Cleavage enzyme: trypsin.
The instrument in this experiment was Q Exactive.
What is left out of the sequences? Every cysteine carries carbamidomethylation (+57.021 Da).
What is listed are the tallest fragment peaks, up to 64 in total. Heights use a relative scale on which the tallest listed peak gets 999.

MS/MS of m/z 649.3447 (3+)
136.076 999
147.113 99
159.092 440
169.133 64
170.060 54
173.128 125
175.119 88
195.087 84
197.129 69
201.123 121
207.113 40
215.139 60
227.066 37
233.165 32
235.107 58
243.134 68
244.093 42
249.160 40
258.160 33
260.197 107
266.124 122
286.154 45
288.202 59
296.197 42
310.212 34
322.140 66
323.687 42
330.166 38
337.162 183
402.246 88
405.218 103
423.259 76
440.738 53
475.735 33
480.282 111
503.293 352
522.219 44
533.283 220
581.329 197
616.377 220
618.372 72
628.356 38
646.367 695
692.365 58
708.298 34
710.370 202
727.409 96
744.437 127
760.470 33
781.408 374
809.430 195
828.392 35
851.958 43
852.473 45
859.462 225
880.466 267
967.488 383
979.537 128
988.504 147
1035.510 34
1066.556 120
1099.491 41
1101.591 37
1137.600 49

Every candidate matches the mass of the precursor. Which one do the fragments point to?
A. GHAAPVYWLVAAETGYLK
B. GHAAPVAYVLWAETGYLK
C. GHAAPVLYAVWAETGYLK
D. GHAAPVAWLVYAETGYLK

Result: C, GHAAPVLYAVWAETGYLK. Matched b and y ions stand at 11 for A, 13 for B, 21 for C and 11 for D.

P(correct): 0.99
Fragment annotation: {"147.113": "y1", "260.197": "y2", "423.259": "y3", "480.282": "y4", "581.329": "y5", "710.370": "y6", "781.408": "y7", "967.488": "y8", "1066.556": "y9", "1137.600": "y10", "195.087": "b2", "266.124": "b3", "337.162": "b4", "533.283": "b6", "646.367": "b7", "323.687": "b7++", "809.430": "b8", "405.218": "b8++", "880.466": "b9", "440.738": "b9++", "979.537": "b10", "692.365": "y6-H2O", "475.735": "y8-NH3++", "628.356": "b7-H2O", "618.372": "a7", "852.473": "a9", "169.133": "internal-PV-CO", "197.129": "internal-PV", "207.113": "internal-YA-CO", "235.107": "internal-YA", "258.160": "internal-VW-CO", "286.154": "internal-VW", "310.212": "internal-PVL", "322.140": "internal-TGY", "136.076": "Y immonium", "159.092": "W immonium"}